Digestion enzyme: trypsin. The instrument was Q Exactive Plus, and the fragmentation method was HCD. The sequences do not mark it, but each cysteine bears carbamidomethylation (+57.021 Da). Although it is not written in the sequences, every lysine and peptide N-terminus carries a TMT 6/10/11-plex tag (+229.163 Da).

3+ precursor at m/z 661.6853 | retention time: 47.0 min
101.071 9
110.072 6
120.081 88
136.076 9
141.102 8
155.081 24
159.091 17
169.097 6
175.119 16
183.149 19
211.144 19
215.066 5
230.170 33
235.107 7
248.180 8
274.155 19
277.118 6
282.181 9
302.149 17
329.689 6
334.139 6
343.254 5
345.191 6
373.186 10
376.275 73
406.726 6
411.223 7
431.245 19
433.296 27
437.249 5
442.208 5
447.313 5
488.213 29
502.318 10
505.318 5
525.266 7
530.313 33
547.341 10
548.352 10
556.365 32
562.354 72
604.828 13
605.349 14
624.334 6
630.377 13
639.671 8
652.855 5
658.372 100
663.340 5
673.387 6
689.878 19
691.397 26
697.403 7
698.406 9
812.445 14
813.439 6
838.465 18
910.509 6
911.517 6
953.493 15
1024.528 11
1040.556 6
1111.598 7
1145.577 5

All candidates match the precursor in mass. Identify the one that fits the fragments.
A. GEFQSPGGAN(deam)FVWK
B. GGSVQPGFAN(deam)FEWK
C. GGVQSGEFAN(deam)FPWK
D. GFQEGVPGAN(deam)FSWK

Answer: B (GGSVQPGFAN(deam)FEWK).

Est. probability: 99%
Interpreted peaks: 658.372: b5; 120.081: immonium F; 376.275: y1; 562.354: y2; 230.170: cleaved tag; 530.313: b4; 488.213: internal PGFAN(deam); 691.397: y3; 155.081: internal PG; 431.245: b3; 838.465: y4; 302.149: internal PGF; 159.091: immonium W; 953.493: y5; 812.445: b7; 630.377: a5; 1024.528: y6; 502.318: a4; 373.186: internal PGFA; 101.071: immonium Q; 411.223: y4-17(2+); 673.387: y3-18; 277.118: internal FE; 334.139: internal FAN(deam); 1145.577: b10; 663.340: y9(2+)